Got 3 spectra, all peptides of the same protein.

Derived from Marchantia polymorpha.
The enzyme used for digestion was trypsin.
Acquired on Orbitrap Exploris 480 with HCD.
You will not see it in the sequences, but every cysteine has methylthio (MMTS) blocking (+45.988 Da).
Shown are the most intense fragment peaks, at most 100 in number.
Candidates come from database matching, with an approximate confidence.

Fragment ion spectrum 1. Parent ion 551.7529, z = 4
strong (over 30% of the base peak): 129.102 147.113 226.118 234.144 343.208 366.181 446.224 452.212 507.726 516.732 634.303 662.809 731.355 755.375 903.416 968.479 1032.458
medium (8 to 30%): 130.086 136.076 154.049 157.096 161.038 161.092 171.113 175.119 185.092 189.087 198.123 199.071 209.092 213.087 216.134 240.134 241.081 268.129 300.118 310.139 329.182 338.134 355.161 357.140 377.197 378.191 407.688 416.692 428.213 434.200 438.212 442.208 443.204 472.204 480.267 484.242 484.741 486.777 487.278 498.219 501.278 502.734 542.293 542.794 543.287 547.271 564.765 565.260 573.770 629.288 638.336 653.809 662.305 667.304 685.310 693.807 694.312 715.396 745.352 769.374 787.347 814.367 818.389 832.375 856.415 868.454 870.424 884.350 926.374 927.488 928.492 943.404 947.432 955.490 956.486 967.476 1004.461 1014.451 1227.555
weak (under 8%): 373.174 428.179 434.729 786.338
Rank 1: KRTDEDSAEPQESPSTPDSK
Probability: 99%
Peak labels: 129.102 y1-18, 130.086 y1-17, 147.113 y1, 157.096 internal SP-28, 161.092 internal ST-28, 185.092 internal SP, 189.087 internal ST, 198.123 internal PQ-28, 213.087 internal PD, 216.134 y2-18, 226.118 internal PQ, 234.144 y2, 300.118 internal PDS, 355.161 internal EPQ, 366.181 y7^2, 373.174 b6^2, 407.688 b7-18^2, 416.692 b7^2, 428.213 y4-18, 443.204 b8-18^2, 446.224 y4, 452.212 b8^2, 498.219 internal PSTPD, 501.278 b4, 507.726 b9-18^2, 516.732 b9^2, 547.271 y5, 565.260 b10^2, 629.288 b11^2, 634.303 y6, 693.807 b12^2, 694.312 b12^2+i, 731.355 y7, 745.352 b6, 814.367 b7-18, 818.389 y8, 832.375 b7, 903.416 b8, 947.432 y9, 1004.461 a9, 1014.451 b9-18, 1032.458 b9
Another precursor seems to contribute: KEAPDGSPTMSAHPAR [z=3] - 175.119 y1, 329.182 b3, 343.208 y3, 480.267 y4, 638.336 y6, 685.310 b7, 769.374 y7, 870.424 y8, 967.476 y9

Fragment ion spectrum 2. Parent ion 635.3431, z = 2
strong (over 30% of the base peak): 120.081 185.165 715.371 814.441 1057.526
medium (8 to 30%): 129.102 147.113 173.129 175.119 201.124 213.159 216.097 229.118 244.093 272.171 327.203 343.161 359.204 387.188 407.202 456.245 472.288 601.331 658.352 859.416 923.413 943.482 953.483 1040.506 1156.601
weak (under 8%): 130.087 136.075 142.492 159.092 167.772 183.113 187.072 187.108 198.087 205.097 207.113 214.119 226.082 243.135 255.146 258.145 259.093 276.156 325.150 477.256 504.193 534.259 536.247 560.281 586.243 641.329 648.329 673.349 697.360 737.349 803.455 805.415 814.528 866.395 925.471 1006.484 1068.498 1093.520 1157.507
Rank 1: LVNEVNELSPR
Probability: 99%
Peak labels: 173.129 internal LS-28, 175.119 y1, 183.113 internal LS-18, 185.165 a2, 201.124 internal LS, 213.159 b2, 214.119 internal VN, 216.097 internal NE-28, 226.082 internal NE-18, 229.118 internal EV, 243.135 internal EL, 244.093 internal NE, 255.146 y2-17, 272.171 y2, 325.150 internal VNE-18, 327.203 b3, 343.161 internal VNE, 359.204 y3, 456.245 b4, 472.288 y4, 601.331 y5, 697.360 y6-18, 715.371 y6, 814.441 y7, 925.471 y8-18, 943.482 y8, 1040.506 y9-17, 1057.526 y9, 1156.601 y10

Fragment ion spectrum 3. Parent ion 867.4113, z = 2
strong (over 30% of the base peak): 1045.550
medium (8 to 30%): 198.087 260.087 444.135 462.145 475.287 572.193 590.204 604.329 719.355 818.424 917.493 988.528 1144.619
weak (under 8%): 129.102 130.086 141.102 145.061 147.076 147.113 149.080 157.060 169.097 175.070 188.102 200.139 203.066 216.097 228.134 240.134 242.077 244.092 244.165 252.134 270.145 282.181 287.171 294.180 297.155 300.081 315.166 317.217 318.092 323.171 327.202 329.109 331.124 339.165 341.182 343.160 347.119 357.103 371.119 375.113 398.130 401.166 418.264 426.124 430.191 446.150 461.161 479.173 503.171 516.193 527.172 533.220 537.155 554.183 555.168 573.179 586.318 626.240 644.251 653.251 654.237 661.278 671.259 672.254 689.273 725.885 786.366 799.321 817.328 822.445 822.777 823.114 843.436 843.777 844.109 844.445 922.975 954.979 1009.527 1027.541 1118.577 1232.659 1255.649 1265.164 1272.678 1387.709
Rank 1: SGDSDQVGAVVDEGTGLK
Probability: 99%
Peak labels: 129.102 y1-18, 130.086 y1-17, 145.061 b2, 147.113 y1, 175.070 internal DS-28, 198.087 internal GTG-18, 200.139 internal QV-28, 203.066 internal DS, 216.097 internal GTG, 228.134 internal QV, 242.077 b3-18, 244.092 internal DQ, 260.087 b3, 300.081 internal DSD-18, 317.217 y3, 318.092 internal DSD, 327.202 internal VGAV, 329.109 b4-18, 331.124 internal SDQ, 343.160 internal DQV, 347.119 b4, 375.113 internal GDSD, 401.166 internal VDEG, 418.264 y4, 430.191 internal SDQV, 444.135 b5-18, 446.150 internal DSDQ, 462.145 b5, 475.287 y5, 572.193 b6-18, 573.179 b6-17, 586.318 y6-18, 590.204 b6, 604.329 y6, 661.278 a7, 671.259 b7-18, 689.273 b7, 719.355 y7, 799.321 b9-18, 817.328 b9, 818.424 y8, 917.493 y9, 988.528 y10, 1027.541 y11-18, 1045.550 y11, 1144.619 y12, 1255.649 y13-17, 1272.678 y13, 1387.709 y14

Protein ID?
RRM domain-containing protein (AXG93_203s1170, A0A176VK52).

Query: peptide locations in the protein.
KRTDEDSAEPQESPSTPDSK (218-237), SGDSDQVGAVVDEGTGLK (245-262), LVNEVNELSPR (281-291).

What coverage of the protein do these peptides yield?
7% of the protein: 49 of 697 residues.